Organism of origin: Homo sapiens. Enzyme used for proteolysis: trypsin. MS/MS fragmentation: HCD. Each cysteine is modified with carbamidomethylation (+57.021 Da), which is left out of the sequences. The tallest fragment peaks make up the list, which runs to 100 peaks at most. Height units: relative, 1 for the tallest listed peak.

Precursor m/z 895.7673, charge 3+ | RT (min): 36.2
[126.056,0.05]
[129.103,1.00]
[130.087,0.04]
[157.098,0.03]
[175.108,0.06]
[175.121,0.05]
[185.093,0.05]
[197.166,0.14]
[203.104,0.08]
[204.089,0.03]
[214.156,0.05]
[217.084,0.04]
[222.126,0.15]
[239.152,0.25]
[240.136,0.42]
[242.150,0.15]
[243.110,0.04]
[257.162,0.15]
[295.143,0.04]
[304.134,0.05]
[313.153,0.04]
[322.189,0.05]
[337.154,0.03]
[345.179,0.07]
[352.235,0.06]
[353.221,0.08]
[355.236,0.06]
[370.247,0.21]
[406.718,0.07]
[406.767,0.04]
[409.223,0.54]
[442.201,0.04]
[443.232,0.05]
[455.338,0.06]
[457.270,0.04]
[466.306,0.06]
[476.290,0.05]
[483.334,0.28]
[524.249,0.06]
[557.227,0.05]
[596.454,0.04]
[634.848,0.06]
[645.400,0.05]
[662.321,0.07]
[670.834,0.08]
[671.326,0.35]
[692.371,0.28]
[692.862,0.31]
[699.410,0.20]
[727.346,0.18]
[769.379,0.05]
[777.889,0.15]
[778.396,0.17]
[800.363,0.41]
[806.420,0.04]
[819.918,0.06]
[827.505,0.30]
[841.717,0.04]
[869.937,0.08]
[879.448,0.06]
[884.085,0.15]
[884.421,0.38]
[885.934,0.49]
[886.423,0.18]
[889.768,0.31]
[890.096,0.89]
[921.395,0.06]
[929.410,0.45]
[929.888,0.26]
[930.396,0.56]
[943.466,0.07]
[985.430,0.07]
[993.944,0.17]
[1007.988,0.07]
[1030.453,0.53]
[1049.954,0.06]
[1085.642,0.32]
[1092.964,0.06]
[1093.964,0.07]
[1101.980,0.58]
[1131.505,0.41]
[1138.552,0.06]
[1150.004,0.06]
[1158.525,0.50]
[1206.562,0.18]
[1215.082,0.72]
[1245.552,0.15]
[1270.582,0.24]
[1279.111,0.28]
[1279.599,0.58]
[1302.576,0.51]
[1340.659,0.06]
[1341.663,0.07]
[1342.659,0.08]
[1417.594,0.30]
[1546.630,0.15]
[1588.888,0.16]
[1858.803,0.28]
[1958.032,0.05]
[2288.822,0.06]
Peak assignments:
y1 +R 175.12
y2 +F 322.19
y3 +S 409.22
y4 +D 524.25
y5 +F 671.33
y6 +E 800.36
y7 +E 929.41
y8 +T 1030.45
y9 +T 1131.51
y10 +N 1245.55
y11 +G 1302.58
y12 +D 1417.59
y13 +E 1546.63
y16 +PSQ 1858.80
y16(2+) 929.89
y17(2+) +K 993.94
y19(2+) +SE 1101.98
y20(2+) +I 1158.53
y21(2+) +L 1215.08
y22(2+) +Q 1279.11
b2 +KQ 257.16
b3 +L 370.25
b4 +I 483.33
b6 +SE 699.41
b7 +K 827.51
b11(2+) 634.85
b12(2+) +D 692.37
b14(2+) +GN 777.89
b17(2+) +TTE 943.47
b18(2+) +E 1007.99
y16-17(2+) 921.40
y17-17(2+) 985.43
y18-17(2+) 1049.95
y19-18(2+) 1092.96
y20-17(2+) 1150.00
y21-17(2+) 1206.56
y22-17(2+) 1270.58
b2-18 239.15
b2-17 240.14
b3-18 352.24
b3-17 353.22
b4-17 466.31
b14-17(2+) 769.38
b15-17(2+) 819.92
b16-18(2+) 869.94
a4 455.34
p-18(3+) 889.77
p-17(3+) 890.10
internal-PS-28 157.10
internal-TT-28 175.11
internal-PS 185.09
internal-TT 203.10
internal-QL-28 214.16
internal-SE 217.08
internal-QL 242.15
internal-PSQ-18 295.14
internal-PSQ 313.15
internal-SEK 345.18
internal-QLI 355.24
internal-PSQED 557.23
b14(2+) iso1 778.40
y16(2+) iso1 930.40
Best candidate: KQLISEKPSQEDGNTTEEFDSFR (firm, 99%)
Modified residues: none | Monoisotopic mass: 2684.2566 Da | Precursor mass error: +8.7 ppm | Explained intensity: 71% | Source protein: Guided entry of tail-anchored proteins factor CAMLG (CAMLG, P49069) | Position in protein: 167-189 | Measured neutral mass: 2684.280 Da | Stretches of unproven order: S5-E6, P8-Q10